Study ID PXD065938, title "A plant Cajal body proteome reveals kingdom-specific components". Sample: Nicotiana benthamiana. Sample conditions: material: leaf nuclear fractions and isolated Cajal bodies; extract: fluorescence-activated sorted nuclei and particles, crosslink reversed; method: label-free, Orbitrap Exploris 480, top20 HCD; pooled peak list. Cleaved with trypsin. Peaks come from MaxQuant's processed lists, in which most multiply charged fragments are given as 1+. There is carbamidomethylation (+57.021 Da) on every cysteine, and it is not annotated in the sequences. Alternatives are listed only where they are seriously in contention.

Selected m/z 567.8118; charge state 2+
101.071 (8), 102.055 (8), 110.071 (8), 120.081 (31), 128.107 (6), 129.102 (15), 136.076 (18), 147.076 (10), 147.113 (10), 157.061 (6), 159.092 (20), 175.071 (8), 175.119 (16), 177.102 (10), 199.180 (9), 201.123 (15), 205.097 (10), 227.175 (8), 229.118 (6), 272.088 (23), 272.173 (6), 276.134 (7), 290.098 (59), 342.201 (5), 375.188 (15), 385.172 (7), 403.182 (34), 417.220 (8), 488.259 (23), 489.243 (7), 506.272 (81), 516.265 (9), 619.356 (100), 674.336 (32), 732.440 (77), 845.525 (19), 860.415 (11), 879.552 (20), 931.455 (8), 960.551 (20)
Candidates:
- SSDLILPSFR [0.99]
Modifications: none
Cleavages seen: 6 of 9
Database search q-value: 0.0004
Stretches of unproven order: P7-F9
Fragment assignments:
101.071 8 ?
102.055 8 ?
110.071 8 ?
120.081 31 Imm-F
128.107 6 ?
129.102 15 ?
136.076 18 ?
147.076 10 a2
147.113 10 ?
157.061 6 b2-H2O
159.092 20 ?
175.071 8 b2
175.119 16 y1
177.102 10 ?
199.180 9 internal LI-CO
201.123 15 internal DL-CO
205.097 10 ?
227.175 8 internal LI
229.118 6 internal DL
272.088 23 b3-H2O
272.173 6 ?
276.134 7 ?
290.098 59 b3
342.201 5 internal DLI
375.188 15 a4
385.172 7 b4-H2O
403.182 34 b4
417.220 8 ?
488.259 23 y4-H2O
489.243 7 y4-NH3
506.272 81 y4
516.265 9 b5
619.356 100 y5
674.336 32 ?
732.440 77 y6
845.525 19 y7
860.415 11 ?
879.552 20 ?
931.455 8 ?
960.551 20 y8